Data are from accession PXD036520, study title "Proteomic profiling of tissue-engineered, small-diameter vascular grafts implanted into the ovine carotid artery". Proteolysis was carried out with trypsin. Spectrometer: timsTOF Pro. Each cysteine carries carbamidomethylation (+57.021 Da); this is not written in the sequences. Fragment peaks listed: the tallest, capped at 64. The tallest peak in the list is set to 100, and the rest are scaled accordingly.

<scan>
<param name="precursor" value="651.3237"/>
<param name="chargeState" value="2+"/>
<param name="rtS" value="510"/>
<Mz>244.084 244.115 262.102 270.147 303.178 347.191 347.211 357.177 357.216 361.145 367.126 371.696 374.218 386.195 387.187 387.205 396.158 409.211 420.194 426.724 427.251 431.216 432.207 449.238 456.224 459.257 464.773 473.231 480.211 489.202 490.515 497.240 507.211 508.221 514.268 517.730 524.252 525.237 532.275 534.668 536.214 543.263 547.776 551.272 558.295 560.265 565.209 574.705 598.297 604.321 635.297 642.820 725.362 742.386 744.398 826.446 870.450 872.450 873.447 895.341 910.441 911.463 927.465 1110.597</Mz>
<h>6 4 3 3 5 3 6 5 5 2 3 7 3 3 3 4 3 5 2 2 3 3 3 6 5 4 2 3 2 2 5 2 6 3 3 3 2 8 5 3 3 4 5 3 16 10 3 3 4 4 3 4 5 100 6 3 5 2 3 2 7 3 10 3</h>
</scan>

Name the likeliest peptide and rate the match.
SSSLGQPSPSAQR, 99%

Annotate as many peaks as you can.
y7 at 742.39 | y5 at 558.30 | y9 at 927.47 | b6 at 560.27 | y7++ at 371.70 | b10-H2O at 910.44 | y8 at 870.45 | b4-H2O at 357.18 | a6 at 532.28 | y7-NH3 at 725.36 | y2 at 303.18 | parent-NH3++ at 642.82 | b5 at 432.21 | b3 at 262.10 | y3 at 374.22 | y8-H2O++ at 426.72

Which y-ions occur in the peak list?
y2, y3, y5, y7, y8 and y9.

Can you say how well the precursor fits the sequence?
The theoretical value, m/z 651.3258, yields a relative error of -3.3 ppm.